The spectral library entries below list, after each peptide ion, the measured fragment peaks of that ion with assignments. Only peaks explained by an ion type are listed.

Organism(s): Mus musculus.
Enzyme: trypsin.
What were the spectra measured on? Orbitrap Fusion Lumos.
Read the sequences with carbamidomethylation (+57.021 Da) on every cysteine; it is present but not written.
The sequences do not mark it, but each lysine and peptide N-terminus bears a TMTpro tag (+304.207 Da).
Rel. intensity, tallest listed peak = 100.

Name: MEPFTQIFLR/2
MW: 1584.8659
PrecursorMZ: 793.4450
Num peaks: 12
101.071 19 immonium Q
120.081 100 immonium F
175.119 91 y1
288.205 19 y2
305.215 50 tag ion
436.260 40 b1
548.366 21 y4
565.299 77 b2
676.425 23 y5
809.420 31 b4
1021.589 80 y8
1038.536 20 b6
How sure: 99%

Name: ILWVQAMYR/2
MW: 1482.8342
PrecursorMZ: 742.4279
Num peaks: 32
101.071 22 immonium Q
104.053 13 immonium M
112.088 14 immonium R-NH3
136.077 42 immonium Y
158.093 19 y1-NH3
159.093 31 immonium W
175.120 95 y1
299.173 20 internal VQA
305.215 46 tag ion
321.158 45 y2-NH3
331.146 13 internal QAM
338.185 19 y2
390.306 51 a1
399.240 16 internal LWV
414.214 19 internal WVQ
418.301 80 b1
452.202 21 y3-NH3
469.224 14 y3
523.237 11 y4-NH3
531.386 78 b2
540.263 34 y4
651.294 19 y5-NH3
668.315 30 y5
689.467 19 a3
717.464 100 b3
767.390 42 y6
816.530 50 b4
944.593 20 b5
953.471 56 y7
1015.629 20 b6
1066.557 97 y8
1309.720 13 b8
How sure: 99%

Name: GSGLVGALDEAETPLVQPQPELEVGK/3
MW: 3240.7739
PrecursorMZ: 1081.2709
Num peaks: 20
242.150 20 internal GAL
305.216 35 tag ion
312.195 13 internal TPL
438.276 15 internal PLVQ
508.343 83 y2
591.385 17 a4
607.409 48 y3
619.377 76 b4
718.447 100 b5
736.456 29 y4
775.470 35 b6
846.497 58 b7
849.543 14 y5
959.594 37 b8
1074.617 31 b9
1075.630 66 y7
1203.656 20 b10
1274.687 14 b11
1275.693 16 b11 isotope
1300.756 37 y9
How sure: 99%